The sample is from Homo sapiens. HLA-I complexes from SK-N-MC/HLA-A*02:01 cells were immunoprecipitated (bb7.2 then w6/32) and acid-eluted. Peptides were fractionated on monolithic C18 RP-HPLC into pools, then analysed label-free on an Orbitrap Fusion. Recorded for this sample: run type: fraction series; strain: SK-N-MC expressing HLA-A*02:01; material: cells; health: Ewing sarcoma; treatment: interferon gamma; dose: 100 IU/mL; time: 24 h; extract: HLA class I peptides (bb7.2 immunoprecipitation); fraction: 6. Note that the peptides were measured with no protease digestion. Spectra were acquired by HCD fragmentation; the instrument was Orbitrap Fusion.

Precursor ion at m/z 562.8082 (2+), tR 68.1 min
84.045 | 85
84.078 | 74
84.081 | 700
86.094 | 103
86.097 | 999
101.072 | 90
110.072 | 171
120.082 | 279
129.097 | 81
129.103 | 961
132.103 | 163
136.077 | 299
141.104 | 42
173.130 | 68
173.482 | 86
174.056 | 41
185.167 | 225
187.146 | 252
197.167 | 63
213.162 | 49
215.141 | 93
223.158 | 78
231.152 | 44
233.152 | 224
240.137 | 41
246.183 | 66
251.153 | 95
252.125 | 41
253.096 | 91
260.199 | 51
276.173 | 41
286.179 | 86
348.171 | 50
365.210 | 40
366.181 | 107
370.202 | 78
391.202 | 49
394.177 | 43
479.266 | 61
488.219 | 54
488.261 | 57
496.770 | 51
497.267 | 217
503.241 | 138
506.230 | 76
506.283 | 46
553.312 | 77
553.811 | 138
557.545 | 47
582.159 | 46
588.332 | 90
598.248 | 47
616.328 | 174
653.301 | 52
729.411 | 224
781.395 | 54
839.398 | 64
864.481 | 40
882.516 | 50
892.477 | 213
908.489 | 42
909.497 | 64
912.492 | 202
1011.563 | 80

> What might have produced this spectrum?
  HIHDILYTI: secure, 99%

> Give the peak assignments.
86.097	imm. L/I
110.072	imm. H
132.103	y1
136.077	imm. Y
215.141	y2-H2O
223.158	a2
233.152	y2
251.153	b2
252.125	b4++
253.096	int. HD
365.210	b6++
366.181	int. IHD
370.202	b3-H2O
479.266	int. IHDI
488.261	b8-H2O++
497.267	b8++
503.241	b4
553.811	precursor-H2O++
588.332	a5
616.328	b5
729.411	b6
864.481	a7
892.477	b7

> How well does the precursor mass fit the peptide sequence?
The theoretical value, m/z 562.8086, yields a relative error of -0.7 ppm.